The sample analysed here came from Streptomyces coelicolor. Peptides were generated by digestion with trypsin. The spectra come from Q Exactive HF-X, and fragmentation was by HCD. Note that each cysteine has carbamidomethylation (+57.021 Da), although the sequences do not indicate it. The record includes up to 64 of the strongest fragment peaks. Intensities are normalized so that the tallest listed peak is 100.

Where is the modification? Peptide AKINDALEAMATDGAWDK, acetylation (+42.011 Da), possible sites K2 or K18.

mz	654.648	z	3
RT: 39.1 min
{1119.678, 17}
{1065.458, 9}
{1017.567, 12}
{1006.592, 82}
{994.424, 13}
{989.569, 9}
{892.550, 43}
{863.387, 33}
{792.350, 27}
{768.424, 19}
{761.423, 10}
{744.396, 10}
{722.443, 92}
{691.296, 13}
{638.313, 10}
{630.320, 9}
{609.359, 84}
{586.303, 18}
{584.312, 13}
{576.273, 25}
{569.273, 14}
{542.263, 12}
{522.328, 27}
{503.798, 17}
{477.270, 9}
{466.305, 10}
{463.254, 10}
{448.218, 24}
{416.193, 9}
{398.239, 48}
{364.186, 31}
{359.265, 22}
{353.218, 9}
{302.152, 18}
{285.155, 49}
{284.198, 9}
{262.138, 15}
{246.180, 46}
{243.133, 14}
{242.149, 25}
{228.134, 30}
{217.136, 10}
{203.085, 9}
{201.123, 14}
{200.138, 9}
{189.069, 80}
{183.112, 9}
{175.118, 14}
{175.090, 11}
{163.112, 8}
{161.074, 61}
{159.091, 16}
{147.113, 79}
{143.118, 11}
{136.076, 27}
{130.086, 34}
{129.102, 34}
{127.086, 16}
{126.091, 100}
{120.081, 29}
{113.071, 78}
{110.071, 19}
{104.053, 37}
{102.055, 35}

Compatible with y1+ at 147.113, y7+ at 792.350 and y8+ at 863.387: K2. Not compatible: K18. The peptide is AK[Acetyl]INDALEAMATDGAWDK; the site is K2.

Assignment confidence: 0.99
Assignments:
126.09	immonium K(ac)-NH3
147.11	y1+
398.24	internal K[Acetyl]IN
104.05	immonium M
102.06	immonium E
129.10	y1-H2O+
130.09	y1-NH3+
863.39	y8+
792.35	y7+
576.27	y5+
242.15	b2+
448.22	y3+
768.42	b7+
159.09	immonium W
262.14	y2+
994.42	y9+
691.30	y6+
143.12	immonium K(ac)
638.31	b6-NH3+
1065.46	y10+